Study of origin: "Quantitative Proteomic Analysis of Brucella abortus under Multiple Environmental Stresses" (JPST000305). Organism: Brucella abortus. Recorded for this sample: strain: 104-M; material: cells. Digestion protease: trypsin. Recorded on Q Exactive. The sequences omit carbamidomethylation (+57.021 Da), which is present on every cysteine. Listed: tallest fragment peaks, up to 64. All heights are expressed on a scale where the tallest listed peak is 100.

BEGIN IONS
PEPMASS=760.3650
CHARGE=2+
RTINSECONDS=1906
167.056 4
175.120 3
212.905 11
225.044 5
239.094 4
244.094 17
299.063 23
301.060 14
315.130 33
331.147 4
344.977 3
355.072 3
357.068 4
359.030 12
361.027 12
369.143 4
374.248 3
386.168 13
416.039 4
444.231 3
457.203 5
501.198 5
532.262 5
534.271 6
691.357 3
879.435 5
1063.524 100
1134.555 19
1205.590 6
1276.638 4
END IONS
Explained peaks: 175.120: y1; 244.094: b2; 315.130: b3; 369.143: b4-17; 386.168: b4; 457.203: b5; 532.262: y10^2; 691.357: y6; 879.435: y8; 1063.524: y10; 1134.555: y11; 1205.590: y12; 1276.638: y13
Proposed sequence: DQAAAPSSTGISQMR
Assignment confidence: 0.99
Modifications: none
Molecular formula: C60H102N20O24S
Mass error: +3.8 ppm
Matched intensity: 65%
Bonds covered: 7 of 14
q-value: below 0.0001
Protein: Peptidase, M23/M37 family (BruAb1_0900, Q57DL9)
Position in protein: 293-307
Taxon: Brucella abortus
Measured neutral mass: 1518.715 Da
Order taken from the database: D1-Q2, P6-S7, S8-T9, G10-M14